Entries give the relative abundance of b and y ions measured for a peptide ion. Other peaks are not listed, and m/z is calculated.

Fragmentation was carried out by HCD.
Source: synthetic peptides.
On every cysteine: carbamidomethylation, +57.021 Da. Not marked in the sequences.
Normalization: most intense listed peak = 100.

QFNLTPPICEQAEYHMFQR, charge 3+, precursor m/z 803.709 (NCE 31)
175.119	12	y(1)
276.134	14	b(2)
303.178	6	y(2)
359.676	5	y(5)^2+
390.177	16	b(3)
441.208	6	y(6)^2+
450.246	7	y(3)
503.261	3	b(4)
541.248	2	y(8)^2+
581.286	8	y(4)
604.309	3	b(5)
605.277	1	y(9)^2+
669.798	1	y(10)^2+
718.345	15	y(5)
749.814	2	y(11)^2+
798.414	2	b(7)
806.356	2	y(12)^2+
854.882	11	y(13)^2+
881.409	14	y(6)
903.409	100	y(14)^2+
911.499	1	b(8)
953.932	5	y(15)^2+
1010.451	6	y(7)
1081.488	7	y(8)
1200.572	1	b(10)
1209.547	4	y(9)
1338.590	3	y(10)
1498.620	3	y(11)
1611.704	4	y(12)
1708.757	4	y(13)
1805.810	2	y(14)

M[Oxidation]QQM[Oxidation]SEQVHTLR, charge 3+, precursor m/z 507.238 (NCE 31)
175.119	38	y(1)
263.658	40	y(4)^2+
276.101	39	b(2)
288.203	12	y(2)
313.193	18	y(5)^2+
377.222	11	y(6)^2+
389.251	70	y(3)
404.160	11	b(3)
441.743	7	y(7)^2+
485.259	45	y(8)^2+
526.310	100	y(4)
551.195	4	b(4)
558.777	46	y(9)^2+
566.232	1	b(9)^2+
622.806	16	y(10)^2+
625.378	39	y(5)
638.227	5	b(5)
753.437	18	y(6)
767.270	1	b(6)
882.479	8	y(7)
895.328	1	b(7)
969.511	27	y(8)
994.397	1	b(8)
1116.547	2	y(9)

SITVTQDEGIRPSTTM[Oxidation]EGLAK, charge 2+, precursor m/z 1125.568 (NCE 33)
147.113	31	y(1)
201.123	84	b(2)
218.150	64	y(2)
302.171	100	b(3)
331.234	17	y(3)
388.255	51	y(4)
401.239	12	b(4)
517.298	12	y(5)
753.385	12	y(14)^2+
925.452	20	y(17)^2+
1025.510	17	y(19)^2+
1050.514	13	y(10)
1200.622	32	b(11)
1748.848	12	y(16)

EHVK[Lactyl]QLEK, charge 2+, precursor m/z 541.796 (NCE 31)
147.113	77	y(1)
267.109	100	b(2)
276.155	46	y(2)
283.650	1	b(4)^2+
347.680	5	b(5)^2+
359.211	1	y(5)^2+
366.177	36	b(3)
389.239	23	y(3)
404.222	1	b(6)^2+
408.745	2	y(6)^2+
477.274	43	y(7)^2+
517.298	30	y(4)
566.293	17	b(4)
694.352	16	b(5)
717.414	71	y(5)
807.436	14	b(6)
816.483	82	y(6)
936.479	9	b(7)

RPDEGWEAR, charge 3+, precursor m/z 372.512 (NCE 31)
127.584	1	b(2)^2+
175.119	35	y(1)
246.156	56	y(2)
254.161	18	b(2)
278.130	2	b(5)^2+
281.143	3	y(4)^2+
369.188	35	b(3)
371.169	4	b(6)^2+
374.175	1	y(6)^2+
375.199	100	y(3)
435.691	2	b(7)^2+
480.215	1	y(8)^2+
498.231	24	b(4)
555.252	59	b(5)
561.278	23	y(4)
618.299	15	y(5)
741.331	12	b(6)
747.342	1	y(6)